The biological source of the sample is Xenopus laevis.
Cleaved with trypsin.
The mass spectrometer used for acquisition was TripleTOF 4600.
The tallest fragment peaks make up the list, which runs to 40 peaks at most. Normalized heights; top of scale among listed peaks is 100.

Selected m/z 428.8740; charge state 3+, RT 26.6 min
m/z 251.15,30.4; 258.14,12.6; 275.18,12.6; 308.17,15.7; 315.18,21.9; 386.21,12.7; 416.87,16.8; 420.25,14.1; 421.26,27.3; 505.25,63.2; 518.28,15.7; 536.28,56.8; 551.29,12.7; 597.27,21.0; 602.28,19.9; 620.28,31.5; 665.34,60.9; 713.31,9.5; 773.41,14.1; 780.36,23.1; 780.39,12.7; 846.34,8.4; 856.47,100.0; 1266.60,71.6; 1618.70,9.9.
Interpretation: LHGIDEDTEQK, probability 0.99
Explained intensity: 42%; Precursor neutral mass: 1283.600 Da; Order not shown by the fragments: L1-H2, I4-D5, T8-K11
Marked peaks:
m/z 251.15,30.4 "b_2"; 258.14,12.6 "y_2-17"; 275.18,12.6 "?"; 308.17,15.7 "b_3"; 315.18,21.9 "?"; 386.21,12.7 "y_3-18"; 416.87,16.8 "?"; 420.25,14.1 "?"; 421.26,27.3 "?"; 505.25,63.2 "y_4"; 518.28,15.7 "b_5-18"; 536.28,56.8 "b_5"; 551.29,12.7 "?"; 597.27,21.0 "?"; 602.28,19.9 "y_5-18"; 620.28,31.5 "y_5"; 665.34,60.9 "?"; 713.31,9.5 "?"; 773.41,14.1 "?"; 780.36,23.1 "b_7"; 780.39,12.7 "?"; 846.34,8.4 "y_7-18"; 856.47,100.0 "?"; 1266.60,71.6 "?"; 1618.70,9.9 "?".